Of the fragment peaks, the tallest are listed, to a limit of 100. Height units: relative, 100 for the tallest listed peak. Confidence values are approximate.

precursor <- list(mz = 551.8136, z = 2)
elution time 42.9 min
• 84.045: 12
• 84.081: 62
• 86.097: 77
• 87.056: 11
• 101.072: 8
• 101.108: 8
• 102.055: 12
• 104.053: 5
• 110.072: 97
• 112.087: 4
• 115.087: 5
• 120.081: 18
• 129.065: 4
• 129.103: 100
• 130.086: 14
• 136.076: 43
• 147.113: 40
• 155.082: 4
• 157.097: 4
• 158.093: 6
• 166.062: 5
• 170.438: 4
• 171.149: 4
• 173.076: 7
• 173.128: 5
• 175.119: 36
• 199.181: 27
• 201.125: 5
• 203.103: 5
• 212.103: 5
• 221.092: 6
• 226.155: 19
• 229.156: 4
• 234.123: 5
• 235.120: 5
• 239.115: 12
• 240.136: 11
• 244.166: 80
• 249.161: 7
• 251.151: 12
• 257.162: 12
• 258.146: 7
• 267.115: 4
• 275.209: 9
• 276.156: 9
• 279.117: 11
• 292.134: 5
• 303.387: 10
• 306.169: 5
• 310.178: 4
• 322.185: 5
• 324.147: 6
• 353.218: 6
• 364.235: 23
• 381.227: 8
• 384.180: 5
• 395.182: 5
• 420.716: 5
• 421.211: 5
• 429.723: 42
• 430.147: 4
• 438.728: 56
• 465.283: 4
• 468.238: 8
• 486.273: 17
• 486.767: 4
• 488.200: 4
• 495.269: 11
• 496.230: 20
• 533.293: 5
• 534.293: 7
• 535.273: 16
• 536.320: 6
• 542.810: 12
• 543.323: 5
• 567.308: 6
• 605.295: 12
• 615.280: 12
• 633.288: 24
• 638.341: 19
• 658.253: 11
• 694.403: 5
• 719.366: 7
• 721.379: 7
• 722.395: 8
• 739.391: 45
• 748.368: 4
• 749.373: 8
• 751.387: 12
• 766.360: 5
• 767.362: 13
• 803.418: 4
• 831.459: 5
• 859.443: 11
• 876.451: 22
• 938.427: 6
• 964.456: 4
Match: ILHTAWHPK (confident, 99%)
Molecular formula: C53H79N15O11
Theoretical neutral mass: 1101.6083 Da
Mass error: +3.9 ppm
Intensity explained: 61%
Bonds covered: 8 of 8
Protein's organism: Homo sapiens
Neutral mass: 1101.613 Da
Marked peaks: 129.10: y1-18 | 110.07: imm. H | 244.17: y2 | 86.10: imm. L/I | 84.08: imm. K-17 | 438.73: y7(2+) | 739.39: y6 | 429.72: y7-18(2+) | 147.11: y1 | 199.18: a2 | 364.24: b3 | 876.45: y7 | 496.23: int(HTAW) | 638.34: y5 | 226.16: y2-18 | 130.09: y1-17 | 542.81: prec-18(2+) | 239.12: int(HT) | 251.15: int(LH) | 495.27: y8(2+) | 722.40: b6 | 381.23: y3 | 101.11: imm. K | 721.38: y6-18 | 324.15: int(WH) | 567.31: y4 | 536.32: b5 | 395.18: int(AWH) | 235.12: int(HP) | 694.40: a6 | 465.28: b4

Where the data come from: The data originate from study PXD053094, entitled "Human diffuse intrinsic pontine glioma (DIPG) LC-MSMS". Species of origin: Homo sapiens. Sample details: material: anti-Flag immunoprecipitate from whole-cell lysate; extract: Flag affinity pull-down, SDS-PAGE gel bands. The sample was digested using trypsin. MS instrument: Q Exactive HF | fragmentation: HCD.